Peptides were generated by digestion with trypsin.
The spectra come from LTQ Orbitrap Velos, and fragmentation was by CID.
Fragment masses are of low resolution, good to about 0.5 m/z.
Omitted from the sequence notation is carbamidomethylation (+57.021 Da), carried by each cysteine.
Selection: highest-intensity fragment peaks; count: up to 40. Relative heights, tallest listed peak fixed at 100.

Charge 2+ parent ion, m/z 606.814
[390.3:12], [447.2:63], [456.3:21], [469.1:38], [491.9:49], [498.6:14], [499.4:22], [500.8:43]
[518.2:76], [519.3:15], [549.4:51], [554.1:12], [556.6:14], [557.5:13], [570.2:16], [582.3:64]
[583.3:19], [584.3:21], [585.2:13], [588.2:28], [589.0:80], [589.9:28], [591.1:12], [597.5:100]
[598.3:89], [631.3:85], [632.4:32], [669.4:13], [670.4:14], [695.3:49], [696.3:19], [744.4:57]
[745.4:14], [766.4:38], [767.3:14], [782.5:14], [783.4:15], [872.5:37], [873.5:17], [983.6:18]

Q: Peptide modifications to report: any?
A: No, nothing to report.

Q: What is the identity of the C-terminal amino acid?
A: It is lysine (K).

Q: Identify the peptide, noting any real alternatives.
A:
- DPQQIIAGNEK | 0.99

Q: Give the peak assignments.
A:
y(3) 390.3
y(4) 447.2
y(5) 518.2
y(6) 631.3
y(7) 744.4
y(8) 872.5
y(9)^2 500.8
y(10)^2 549.4
b(4) 469.1
b(5) 582.3
b(6) 695.3
b(7) 766.4
p-18^2 597.5
y(5) isotope 519.3
b(5) isotope 583.3
y(6) isotope 632.4
b(6) isotope 696.3
y(7) isotope 745.4
b(7) isotope 767.3
y(8) isotope 873.5

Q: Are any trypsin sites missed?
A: None.

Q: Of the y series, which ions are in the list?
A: y3, y4, y5, y6, y7, y8, y9 and y10.

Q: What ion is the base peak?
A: m/z 597.5 represents p-18^2, namely the whole peptide after loss of water.